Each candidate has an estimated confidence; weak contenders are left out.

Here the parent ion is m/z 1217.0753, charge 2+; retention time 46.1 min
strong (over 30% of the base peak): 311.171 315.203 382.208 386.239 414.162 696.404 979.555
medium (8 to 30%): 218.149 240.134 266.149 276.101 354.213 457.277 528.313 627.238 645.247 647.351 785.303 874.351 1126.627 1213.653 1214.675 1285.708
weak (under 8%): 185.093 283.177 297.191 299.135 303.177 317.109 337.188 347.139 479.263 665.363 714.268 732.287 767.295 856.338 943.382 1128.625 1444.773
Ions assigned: internal-PS = 185.093, y2+ = 218.149, internal-PAA = 240.134, b3+ = 276.101, y3-H2O+ = 297.191, internal-PSGG = 299.135, internal-PAAA = 311.171, y3+ = 315.203, internal-SGGD = 317.109, b4+ = 347.139, internal-PAAAA = 382.208, y4+ = 386.239, internal-PSGGD = 414.162, y5+ = 457.277, internal-PAAAAP = 479.263, y6+ = 528.313, y8+ = 696.404, y11+ = 979.555, y12+ = 1126.627, y13+ = 1213.653
First choice: SGMAPSGGDSGSSAASFPSVPAAAAPAK 90%
Modified residues: none
Calculated mass: 2432.1278 Da
Error: +3.4 ppm
Share of listed intensity explained: 76%
Bonds covered: 11 of 27
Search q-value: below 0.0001
Protein: Uncharacterized protein (LMXM_32_2460, E9B485)
Position in protein: 485-512
Species: Leishmania mexicana
Observed mass: 2432.136 Da
Stretches of unproven order: S1-M3, P5-A15, P18-V20, P21-A22, A27-K28

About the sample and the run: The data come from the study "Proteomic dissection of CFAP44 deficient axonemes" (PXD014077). The sample analysed here came from Leishmania mexicana MHOM/GT/2001/U1103. The sample: strain: MHOM/GT/2001/U1103 Cas9 T7; material: flagellar skeletons (axonemes) of promastigotes; genotype: parental (Cas9 T7); extract: detergent- and salt-insoluble flagellar skeleton fraction. The peptides come from proteins digested with trypsin. Acquired on Q Exactive with HCD.